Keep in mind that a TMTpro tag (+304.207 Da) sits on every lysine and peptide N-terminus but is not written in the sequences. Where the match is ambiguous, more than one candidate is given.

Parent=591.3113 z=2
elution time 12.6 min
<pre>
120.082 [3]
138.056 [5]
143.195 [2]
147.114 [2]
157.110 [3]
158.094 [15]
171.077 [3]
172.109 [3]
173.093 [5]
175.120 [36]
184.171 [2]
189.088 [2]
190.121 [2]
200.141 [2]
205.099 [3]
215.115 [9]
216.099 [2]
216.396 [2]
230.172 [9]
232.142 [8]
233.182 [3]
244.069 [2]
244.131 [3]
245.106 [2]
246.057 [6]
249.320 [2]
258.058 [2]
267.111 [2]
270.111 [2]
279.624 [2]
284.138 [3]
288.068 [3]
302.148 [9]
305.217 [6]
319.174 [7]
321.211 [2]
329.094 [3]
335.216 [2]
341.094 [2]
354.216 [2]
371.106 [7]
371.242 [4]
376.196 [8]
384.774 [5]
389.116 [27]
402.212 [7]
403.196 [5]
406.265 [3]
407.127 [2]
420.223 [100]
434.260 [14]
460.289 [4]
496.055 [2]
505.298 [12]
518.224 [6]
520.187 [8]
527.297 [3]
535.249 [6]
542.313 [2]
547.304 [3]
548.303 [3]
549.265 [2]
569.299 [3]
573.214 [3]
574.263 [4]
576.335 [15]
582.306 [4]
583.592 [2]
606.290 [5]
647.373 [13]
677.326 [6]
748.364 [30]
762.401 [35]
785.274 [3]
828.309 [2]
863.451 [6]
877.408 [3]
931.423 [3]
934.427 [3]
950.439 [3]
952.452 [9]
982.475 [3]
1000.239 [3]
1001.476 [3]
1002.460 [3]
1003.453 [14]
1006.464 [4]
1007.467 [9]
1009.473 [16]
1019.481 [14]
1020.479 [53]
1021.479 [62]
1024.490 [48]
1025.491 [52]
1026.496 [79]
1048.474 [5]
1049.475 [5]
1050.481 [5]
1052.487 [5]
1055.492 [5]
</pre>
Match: EAAADTSGR
Probability correct: 0.99
Formula: C41[13C]7H81N13[15N]2O19 | Theoretical neutral mass: 1180.6009 Da | Cleavages seen: 8 of 8 | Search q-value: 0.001 | Protein match: Formin-like protein 1 (Fmnl1, Q9JL26) | Residues the ladder does not order: none
Fragment matches: 420.223 -> y(4)+; 175.120 -> y(1)+; 762.401 -> b(5)+; 748.364 -> y(8)+; 576.335 -> b(3)+; 158.094 -> y(1)-NH3+; 434.260 -> b(1)+; 647.373 -> b(4)+; 505.298 -> b(2)+; 215.115 -> y(2)-NH3+; 302.148 -> y(3)-NH3+; 232.142 -> y(2)+; 402.212 -> y(4)-H2O+; 319.174 -> y(3)+; 677.326 -> y(7)+; 518.224 -> y(5)-NH3+; 305.217 -> whole tag; 535.249 -> y(5)+; 863.451 -> b(6)+; 403.196 -> y(4)-NH3+; 606.290 -> y(6)+; 582.306 -> prec-H2O++; 157.110 -> y(1)-H2O+; 406.265 -> a(1)+

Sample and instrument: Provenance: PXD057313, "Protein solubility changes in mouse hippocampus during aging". Material from Mus musculus was analysed. Recorded for this sample: run type: fraction series; material: hippocampus; fraction: 12. Enzymatic digestion was performed using trypsin. Tandem mass spectra were obtained on Orbitrap Exploris 480 by means of HCD fragmentation.